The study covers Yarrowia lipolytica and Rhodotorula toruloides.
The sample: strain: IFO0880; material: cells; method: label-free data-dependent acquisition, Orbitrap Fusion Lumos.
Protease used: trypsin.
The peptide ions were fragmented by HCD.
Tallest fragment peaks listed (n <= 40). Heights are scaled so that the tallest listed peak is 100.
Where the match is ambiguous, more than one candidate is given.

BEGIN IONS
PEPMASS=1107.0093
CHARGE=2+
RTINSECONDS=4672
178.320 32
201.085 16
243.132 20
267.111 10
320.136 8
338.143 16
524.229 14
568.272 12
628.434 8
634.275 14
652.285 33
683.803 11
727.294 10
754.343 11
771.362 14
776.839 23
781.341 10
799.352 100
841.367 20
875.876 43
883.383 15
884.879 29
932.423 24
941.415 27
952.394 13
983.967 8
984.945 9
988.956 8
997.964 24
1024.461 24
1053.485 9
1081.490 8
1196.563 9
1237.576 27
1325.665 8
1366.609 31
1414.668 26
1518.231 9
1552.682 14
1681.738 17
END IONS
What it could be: {"EHAWQFPQGGVEGEESLIEA": "tentative", "EHAWQFPQGGVEGEESLLEA": "tentative"}
Neutral mass: 2212.004 Da
Annotation, taking the likeliest candidate: 1414.668: y14, 267.111: b2, 338.143: b3, 524.229: b4, 652.285: b5, 799.352: b6, 1024.461: b8, 1081.490: b9, 1237.576: b11, 1366.609: b12, 683.803: b12 2+, 1552.682: b14, 776.839: b14 2+, 1681.738: b15, 841.367: b15 2+, 884.879: b16 2+, 941.415: b17 2+, 997.964: b18 2+, 201.085: y2-H2O, 320.136: b3-H2O, 634.275: b5-H2O, 781.341: b6-H2O, 875.876: b16-H2O 2+, 932.423: b17-H2O 2+, 988.956: b18-H2O 2+, 1053.485: b19-H2O 2+, 771.362: a6, 243.132: int. IE, 568.272: int. PQGGVE